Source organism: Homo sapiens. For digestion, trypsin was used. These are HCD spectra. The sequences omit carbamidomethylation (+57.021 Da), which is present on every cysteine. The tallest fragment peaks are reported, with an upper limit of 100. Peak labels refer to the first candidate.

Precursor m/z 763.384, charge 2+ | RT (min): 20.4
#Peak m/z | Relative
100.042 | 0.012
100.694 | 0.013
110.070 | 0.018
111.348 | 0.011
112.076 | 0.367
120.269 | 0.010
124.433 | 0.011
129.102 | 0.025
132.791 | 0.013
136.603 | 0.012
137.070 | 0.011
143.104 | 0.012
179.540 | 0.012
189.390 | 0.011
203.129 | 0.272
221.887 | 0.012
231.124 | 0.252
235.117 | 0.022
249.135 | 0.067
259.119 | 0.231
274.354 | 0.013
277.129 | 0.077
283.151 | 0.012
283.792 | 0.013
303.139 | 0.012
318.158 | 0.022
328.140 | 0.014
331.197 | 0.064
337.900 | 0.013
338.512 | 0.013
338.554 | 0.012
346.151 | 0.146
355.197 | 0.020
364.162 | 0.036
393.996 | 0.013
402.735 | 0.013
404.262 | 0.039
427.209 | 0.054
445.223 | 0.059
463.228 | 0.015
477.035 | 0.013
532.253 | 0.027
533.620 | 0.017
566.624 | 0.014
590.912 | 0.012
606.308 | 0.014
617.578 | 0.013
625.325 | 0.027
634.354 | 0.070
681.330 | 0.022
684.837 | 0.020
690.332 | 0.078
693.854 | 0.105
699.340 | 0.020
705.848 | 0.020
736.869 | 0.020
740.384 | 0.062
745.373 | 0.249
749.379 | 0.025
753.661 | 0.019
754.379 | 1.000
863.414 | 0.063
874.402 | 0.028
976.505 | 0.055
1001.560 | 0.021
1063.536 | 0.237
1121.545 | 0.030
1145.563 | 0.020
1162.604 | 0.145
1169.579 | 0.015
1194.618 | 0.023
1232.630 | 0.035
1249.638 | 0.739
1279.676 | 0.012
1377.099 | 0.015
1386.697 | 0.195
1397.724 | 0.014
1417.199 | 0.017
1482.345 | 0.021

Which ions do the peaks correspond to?
* 404.262 = y3
* 634.354 = y5
* 749.379 = y6
* 863.414 = y7
* 976.505 = y8
* 1063.536 = y9
* 1162.604 = y10
* 1249.638 = y11
* 625.325 = y11++
* 1386.697 = y12
* 693.854 = y12++
* 277.129 = b2
* 364.162 = b3
* 463.228 = b4
* 690.332 = b12++
* 129.102 = y1-H2O
* 259.119 = b2-H2O
* 346.151 = b3-H2O
* 445.223 = b4-H2O
* 532.253 = b5-H2O
* 874.402 = b8-H2O
* 681.330 = b12-H2O++
* 112.076 = a1
* 249.135 = a2
* 754.379 = p-H2O++
* 110.070 = immonium H

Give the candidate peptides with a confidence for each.
[+42.0106]-PHSVSLNDTETRK 99%

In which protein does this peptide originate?
Vesicle-associated membrane protein-associated protein A (VAPA, Q9P0L0), residues 162 to 174.

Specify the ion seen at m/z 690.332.
For m/z 690.332, the assignment is b12++: the first 12 residues (PHSVSLNDTETR), charge 2+.

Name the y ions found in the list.
y3, y5, y6, y7, y8, y9, y10, y11 and y12.

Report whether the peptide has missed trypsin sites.
1, namely after R12.